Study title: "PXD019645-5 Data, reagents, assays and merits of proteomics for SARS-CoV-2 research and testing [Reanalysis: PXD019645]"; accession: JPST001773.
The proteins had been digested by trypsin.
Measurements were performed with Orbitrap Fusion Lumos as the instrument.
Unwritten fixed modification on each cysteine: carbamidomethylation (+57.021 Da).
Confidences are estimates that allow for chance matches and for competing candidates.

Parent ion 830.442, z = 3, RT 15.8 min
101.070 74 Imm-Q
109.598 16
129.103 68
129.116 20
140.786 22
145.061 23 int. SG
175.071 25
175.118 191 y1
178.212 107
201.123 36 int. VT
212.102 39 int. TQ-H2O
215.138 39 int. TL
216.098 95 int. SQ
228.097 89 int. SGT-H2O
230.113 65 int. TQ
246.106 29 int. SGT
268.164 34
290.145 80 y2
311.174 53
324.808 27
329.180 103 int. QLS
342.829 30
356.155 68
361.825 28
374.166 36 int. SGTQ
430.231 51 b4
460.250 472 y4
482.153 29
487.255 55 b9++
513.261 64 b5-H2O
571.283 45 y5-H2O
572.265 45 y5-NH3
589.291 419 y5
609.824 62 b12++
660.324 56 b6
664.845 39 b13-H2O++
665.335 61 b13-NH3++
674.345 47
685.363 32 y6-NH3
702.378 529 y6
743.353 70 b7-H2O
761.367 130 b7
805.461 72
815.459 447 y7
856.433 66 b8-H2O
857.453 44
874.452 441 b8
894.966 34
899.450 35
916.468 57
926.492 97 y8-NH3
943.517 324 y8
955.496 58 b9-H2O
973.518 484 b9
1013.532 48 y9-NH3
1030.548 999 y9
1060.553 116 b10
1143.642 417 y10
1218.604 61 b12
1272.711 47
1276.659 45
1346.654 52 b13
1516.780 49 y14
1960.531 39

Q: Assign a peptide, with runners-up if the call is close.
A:
1. KSDVTETLVSGTQLSQLIEGLDR, secure, 99%

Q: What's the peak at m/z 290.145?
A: m/z 290.145 represents y2, namely the last 2 residues (DR), charge 1+.

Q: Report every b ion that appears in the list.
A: b4, b6, b7, b8, b9, b10, b12 and b13.

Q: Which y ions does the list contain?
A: y1, y2, y4, y5, y6, y7, y8, y9, y10 and y14.